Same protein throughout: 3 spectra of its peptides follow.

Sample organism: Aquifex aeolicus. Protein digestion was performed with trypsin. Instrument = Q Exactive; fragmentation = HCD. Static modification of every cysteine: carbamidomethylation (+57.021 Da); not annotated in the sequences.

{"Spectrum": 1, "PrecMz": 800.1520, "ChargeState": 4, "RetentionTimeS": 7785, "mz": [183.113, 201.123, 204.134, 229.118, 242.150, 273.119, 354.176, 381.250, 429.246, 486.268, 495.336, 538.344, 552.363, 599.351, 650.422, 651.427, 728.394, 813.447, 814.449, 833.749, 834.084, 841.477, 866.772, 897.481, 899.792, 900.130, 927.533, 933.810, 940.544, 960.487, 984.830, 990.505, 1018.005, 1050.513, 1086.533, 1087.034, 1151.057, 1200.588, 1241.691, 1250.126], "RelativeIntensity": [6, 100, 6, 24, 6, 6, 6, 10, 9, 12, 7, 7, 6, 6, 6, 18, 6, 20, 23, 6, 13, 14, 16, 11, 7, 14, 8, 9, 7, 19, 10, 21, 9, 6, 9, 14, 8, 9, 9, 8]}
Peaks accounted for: [(201.12, "a2"), (229.12, "b2"), (990.51, "y29^3"), (960.49, "y19^2"), (866.77, "y25^3"), (900.13, "y26^3 13C"), (1087.03, "y21^2 13C"), (841.48, "y9"), (834.08, "y24^3 13C"), (486.27, "y6"), (429.25, "y5"), (1200.59, "y23^2"), (1018.01, "y20^2"), (1086.53, "y21^2"), (1250.13, "y24^2"), (1151.06, "y22^2"), (899.79, "y26^3"), (940.54, "y10"), (833.75, "y24^3"), (599.35, "y7"), (204.13, "y2"), (728.39, "y8"), (273.12, "GNT internal")]
What it could be:
1. DLGNTVVVVEHDPETIESADHVIELGPGAGK, 99%

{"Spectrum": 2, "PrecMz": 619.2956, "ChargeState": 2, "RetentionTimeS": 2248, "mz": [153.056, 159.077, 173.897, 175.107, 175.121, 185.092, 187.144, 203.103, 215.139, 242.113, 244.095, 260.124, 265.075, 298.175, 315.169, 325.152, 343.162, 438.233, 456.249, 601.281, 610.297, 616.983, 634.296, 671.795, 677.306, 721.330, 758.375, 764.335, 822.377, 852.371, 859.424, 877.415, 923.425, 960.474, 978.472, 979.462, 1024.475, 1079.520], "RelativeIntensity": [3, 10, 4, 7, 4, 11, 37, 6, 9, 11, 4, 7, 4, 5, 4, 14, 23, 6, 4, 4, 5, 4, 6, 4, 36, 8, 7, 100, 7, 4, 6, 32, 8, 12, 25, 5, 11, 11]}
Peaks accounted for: [(764.34, "y7"), (677.31, "y6"), (877.42, "y8"), (978.47, "y9"), (343.16, "b4-H2O"), (960.47, "y9-H2O"), (185.09, "TT-H2O internal"), (242.11, "b3-H2O"), (1079.52, "y10"), (159.08, "b2"), (175.11, "TT-CO internal"), (260.12, "b3"), (203.10, "TT internal"), (859.42, "y8-H2O"), (610.30, "prec-H2O^2"), (315.17, "LSGG internal"), (175.12, "y1"), (456.25, "b5-H2O"), (244.10, "GGE internal")]
What it could be:
1. SATTLSGGEMQR, 99%
Probably co-isolated: TITTTSGPGTM(ox)R [z=2] - b2 215.14, y6 634.30, y7 721.33, y8 822.38, y9 923.43, y10 1024.48

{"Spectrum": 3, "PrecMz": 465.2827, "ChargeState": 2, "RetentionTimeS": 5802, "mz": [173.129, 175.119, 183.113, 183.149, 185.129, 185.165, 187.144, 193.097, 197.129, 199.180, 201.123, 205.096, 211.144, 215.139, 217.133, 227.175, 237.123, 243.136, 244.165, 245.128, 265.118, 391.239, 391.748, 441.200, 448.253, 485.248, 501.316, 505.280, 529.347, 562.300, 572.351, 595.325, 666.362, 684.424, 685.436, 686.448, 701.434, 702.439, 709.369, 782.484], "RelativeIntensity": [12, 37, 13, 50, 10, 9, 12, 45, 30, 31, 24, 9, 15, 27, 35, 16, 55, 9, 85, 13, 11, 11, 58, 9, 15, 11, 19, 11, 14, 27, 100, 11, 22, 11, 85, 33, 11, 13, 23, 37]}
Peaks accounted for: [(572.35, "y5"), (685.44, "y6"), (391.75, "y7^2"), (175.12, "y1"), (782.48, "y7"), (217.13, "a2"), (501.32, "y4"), (245.13, "b2")]
What it could be:
1. FPIANVIR, 99%

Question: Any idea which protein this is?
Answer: UvrABC system protein A (uvrA, O66911).

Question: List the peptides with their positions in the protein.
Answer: FPIANVIR (316-323), SATTLSGGEMQR (464-475), DLGNTVVVVEHDPETIESADHVIELGPGAGK (517-547).

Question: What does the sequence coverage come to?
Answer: The sequence coverage is 51 of 926 residues, equal to 6%.